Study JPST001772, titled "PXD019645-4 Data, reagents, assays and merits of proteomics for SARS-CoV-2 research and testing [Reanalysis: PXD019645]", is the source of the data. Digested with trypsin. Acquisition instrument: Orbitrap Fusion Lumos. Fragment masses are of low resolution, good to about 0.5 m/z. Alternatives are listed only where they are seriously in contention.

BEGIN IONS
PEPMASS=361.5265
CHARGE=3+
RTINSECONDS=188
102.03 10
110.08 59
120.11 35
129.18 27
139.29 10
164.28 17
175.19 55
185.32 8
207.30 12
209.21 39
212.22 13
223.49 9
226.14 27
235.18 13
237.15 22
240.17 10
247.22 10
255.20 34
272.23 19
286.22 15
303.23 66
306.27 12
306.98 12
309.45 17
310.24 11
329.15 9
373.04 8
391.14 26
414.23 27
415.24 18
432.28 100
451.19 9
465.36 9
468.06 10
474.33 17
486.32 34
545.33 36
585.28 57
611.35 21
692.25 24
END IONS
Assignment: M(ox)KDFLEKR [99%]
PTMs: oxidation on M1
Formula: C47H79N13O14S
Theoretical neutral mass: 1081.5590 Da
Precursor error: -1.2 ppm
Cleavages seen: 5 of 7
Measured neutral mass: 1081.558 Da
Stretches of unproven order: M1-D3
Fragment assignments:
mz,ion
175.19,y1
303.23,y2
432.28,y3
545.33,y4
391.14,b3
286.22,y2-NH3
414.23,y3-H2O
120.11,imm. F